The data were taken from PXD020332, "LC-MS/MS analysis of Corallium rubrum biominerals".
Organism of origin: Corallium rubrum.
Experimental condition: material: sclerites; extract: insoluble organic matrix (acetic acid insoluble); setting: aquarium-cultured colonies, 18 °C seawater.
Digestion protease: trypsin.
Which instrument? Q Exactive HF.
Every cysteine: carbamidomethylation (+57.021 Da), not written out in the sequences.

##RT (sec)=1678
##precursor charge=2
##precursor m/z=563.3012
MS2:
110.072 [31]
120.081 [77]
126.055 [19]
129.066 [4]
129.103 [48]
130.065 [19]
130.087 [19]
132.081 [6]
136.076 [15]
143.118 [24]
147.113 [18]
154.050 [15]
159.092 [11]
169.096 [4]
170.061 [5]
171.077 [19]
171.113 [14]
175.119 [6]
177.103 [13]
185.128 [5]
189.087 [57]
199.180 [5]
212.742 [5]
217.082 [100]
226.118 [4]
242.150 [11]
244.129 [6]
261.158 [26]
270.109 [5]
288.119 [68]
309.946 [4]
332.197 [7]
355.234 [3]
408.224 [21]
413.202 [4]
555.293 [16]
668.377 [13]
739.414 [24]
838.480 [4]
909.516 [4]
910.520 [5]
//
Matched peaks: y1+ +K (147.113) | y2+ +N (261.158) | y3+ +F (408.224) | y4+ +F (555.293) | y5+ +L (668.377) | y6+ +A (739.414) | y7+ +V (838.480) | y8+ +A (909.516) | b2+ +SE (217.082) | b3+ +A (288.119) | y1-H2O+ (129.103) | y1-NH3+ (130.087) | y2-NH3+ (244.129) | b3-H2O+ (270.109) | a2+ (189.087) | int. AV-CO (143.118) | int. AV (171.113) | int. AL (185.128) | int. AVA (242.150) | int. ALF (332.197) | int. AVAL (355.234) | immonium F (120.081) | y8+ iso1 (910.520)
Proposed peptides:
1. SEAVALFFNK (confident, 99%)
PTMs: none
Error: +1.1 ppm
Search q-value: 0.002
From protein: Scleritin (I1VRM5)
Location: 47-56
Neutral mass: 1124.588 Da